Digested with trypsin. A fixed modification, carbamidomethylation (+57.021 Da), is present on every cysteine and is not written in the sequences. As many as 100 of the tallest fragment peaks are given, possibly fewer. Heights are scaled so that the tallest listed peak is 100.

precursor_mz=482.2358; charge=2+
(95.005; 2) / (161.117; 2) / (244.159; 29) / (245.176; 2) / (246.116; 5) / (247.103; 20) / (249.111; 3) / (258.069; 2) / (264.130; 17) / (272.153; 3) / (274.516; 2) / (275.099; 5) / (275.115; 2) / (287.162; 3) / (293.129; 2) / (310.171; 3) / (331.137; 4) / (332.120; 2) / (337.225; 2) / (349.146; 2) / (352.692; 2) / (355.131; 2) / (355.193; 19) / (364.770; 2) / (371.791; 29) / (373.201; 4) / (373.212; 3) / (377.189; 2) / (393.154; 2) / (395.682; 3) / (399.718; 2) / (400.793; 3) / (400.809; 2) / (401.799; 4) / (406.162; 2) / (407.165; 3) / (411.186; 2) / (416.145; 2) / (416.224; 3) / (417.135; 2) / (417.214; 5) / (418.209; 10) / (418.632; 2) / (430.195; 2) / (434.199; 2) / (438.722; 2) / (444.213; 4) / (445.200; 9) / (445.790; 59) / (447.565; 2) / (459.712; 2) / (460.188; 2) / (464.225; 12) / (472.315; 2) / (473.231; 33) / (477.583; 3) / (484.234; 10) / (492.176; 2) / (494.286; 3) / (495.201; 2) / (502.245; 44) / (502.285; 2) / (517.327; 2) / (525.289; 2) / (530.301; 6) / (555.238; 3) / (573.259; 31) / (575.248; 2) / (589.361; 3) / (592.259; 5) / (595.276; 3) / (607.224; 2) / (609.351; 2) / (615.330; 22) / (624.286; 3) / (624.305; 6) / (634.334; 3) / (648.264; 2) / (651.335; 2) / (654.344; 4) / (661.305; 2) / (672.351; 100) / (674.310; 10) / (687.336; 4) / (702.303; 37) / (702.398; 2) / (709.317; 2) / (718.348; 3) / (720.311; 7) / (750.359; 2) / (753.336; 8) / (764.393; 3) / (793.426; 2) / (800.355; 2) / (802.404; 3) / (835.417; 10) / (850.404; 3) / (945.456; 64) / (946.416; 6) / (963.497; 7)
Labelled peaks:
244.159	y2+
264.130	a2+
275.099	b2-NH3+
331.137	b3-H2O+
332.120	b3-NH3+
349.146	b3+
355.193	y3-H2O+
373.212	y3+
418.209	y7++
444.213	b4-H2O+
445.200	b4-NH3+
473.231	prec-H2O++
484.234	y4-H2O+
502.245	y4+
573.259	b5-H2O+
615.330	y5+
654.344	y6-H2O+
672.351	y6+
702.303	b6-H2O+
720.311	b6+
835.417	y7+
Peptide: QYGLEEPK (secure)
Modified residues: none; Error: -14.4 ppm; Matched intensity: 50%; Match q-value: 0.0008; Order not fixed by the main ion series: P7-K8